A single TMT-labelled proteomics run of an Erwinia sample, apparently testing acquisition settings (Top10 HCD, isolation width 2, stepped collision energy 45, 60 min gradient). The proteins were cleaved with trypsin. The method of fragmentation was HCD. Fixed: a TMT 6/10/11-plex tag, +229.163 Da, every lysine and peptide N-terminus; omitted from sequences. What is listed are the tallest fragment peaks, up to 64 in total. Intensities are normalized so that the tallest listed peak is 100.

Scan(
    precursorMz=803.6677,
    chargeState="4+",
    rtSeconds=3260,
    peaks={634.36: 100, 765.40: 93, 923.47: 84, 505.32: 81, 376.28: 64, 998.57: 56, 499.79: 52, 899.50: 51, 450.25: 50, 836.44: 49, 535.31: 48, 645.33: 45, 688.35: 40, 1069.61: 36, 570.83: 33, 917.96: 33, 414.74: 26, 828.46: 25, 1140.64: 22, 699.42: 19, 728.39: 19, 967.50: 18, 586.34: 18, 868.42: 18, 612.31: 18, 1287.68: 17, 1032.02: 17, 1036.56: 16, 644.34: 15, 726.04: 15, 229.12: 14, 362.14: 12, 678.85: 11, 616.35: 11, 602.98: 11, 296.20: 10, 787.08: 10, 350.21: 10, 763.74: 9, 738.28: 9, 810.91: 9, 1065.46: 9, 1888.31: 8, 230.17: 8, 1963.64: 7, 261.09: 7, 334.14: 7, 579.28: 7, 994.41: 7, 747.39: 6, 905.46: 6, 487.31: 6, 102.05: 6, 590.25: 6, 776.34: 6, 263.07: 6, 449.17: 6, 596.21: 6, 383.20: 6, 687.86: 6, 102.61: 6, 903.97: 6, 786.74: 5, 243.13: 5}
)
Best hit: DQILEAVAAM(ox)SVM(ox)DVVELISAMEEK - leaning, 80% or DQIIEAVAAM(ox)SVM(ox)DVVELISAMEEK - doubtful, 10%
I/L variants: identical fragment masses.
Precursor neutral mass: 3210.642 Da
Fragment matches under the best match: y(1) +K (376.28) | y(2) +E (505.32) | y(3) +E (634.36) | y(4) +M (765.40) | y(4)^2 (383.20) | y(5) +A (836.44) | y(6) +S (923.47) | b(3) +DQI (586.34) | b(4) +L (699.42) | b(5) +E (828.46) | b(6) +A (899.50) | b(7) +V (998.57) | b(8) +A (1069.61) | b(9) +A (1140.64) | b(10) +M(ox) (1287.68) | y(2)-H2O (487.31) | y(3)-H2O (616.35) | y(4)-H2O (747.39) | y(6)-H2O (905.46) | internal VE (229.12) | internal LE (243.13) | internal ME (261.09) | internal M(ox)D (263.07) | internal M(ox)SV (334.14) | internal VM(ox)D (362.14) | internal SVM(ox)D (449.17) | immonium E (102.05) | intact tag (230.17)